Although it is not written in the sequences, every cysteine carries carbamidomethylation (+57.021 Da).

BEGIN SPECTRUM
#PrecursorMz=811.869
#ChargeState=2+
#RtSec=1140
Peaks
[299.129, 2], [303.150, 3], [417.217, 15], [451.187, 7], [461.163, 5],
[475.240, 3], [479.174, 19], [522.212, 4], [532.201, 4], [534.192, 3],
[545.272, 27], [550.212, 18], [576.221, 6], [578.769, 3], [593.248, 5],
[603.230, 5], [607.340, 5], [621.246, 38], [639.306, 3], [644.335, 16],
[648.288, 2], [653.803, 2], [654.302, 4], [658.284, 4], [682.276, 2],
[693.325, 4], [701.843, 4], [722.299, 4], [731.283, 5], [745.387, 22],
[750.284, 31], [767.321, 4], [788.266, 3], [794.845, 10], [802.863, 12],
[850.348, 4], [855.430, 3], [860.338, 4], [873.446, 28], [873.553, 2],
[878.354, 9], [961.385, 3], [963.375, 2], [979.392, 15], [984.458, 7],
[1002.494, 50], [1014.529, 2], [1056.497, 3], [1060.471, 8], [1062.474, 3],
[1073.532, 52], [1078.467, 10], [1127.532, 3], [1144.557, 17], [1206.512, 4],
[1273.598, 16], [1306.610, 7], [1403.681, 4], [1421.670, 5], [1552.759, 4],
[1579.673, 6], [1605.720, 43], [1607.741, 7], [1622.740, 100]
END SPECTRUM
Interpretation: SDFEAAEQTVQNQR (confidence 99%)
Formula: C66H103N21O27
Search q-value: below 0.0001
Peak assignments: 417.217 = y3; 461.163 = b4-H2O; 479.174 = b4; 522.212 = a5; 532.201 = b5-H2O; 545.272 = y4; 550.212 = b5; 593.248 = a6; 603.230 = b6-H2O; 621.246 = b6; 644.335 = y5; 701.843 = y12-H2O²⁺; 745.387 = y6; 750.284 = b7; 802.863 = p-H2O²⁺; 850.348 = a8; 855.430 = y7-H2O; 860.338 = b8-H2O; 873.446 = y7; 878.354 = b8; 961.385 = b9-H2O; 979.392 = b9; 984.458 = y8-H2O; 1002.494 = y8; 1056.497 = y9-NH3; 1060.471 = b10-H2O; 1073.532 = y9; 1078.467 = b10; 1127.532 = y10-NH3; 1144.557 = y10; 1206.512 = b11; 1273.598 = y11

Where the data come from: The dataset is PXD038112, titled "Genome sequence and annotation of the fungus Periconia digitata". Sample from Periconia digitata. Proteomic data were generated to support genome annotation of the fungus Periconia digitata, grown in several liquid media. Mycelium proteins were extracted sequentially with different buffers and analysed by LC-MS/MS. Experimental condition: strain: Y3 (CNCM I-4278); material: mycelium. The enzyme used for digestion was trypsin. MS instrument: timsTOF Pro.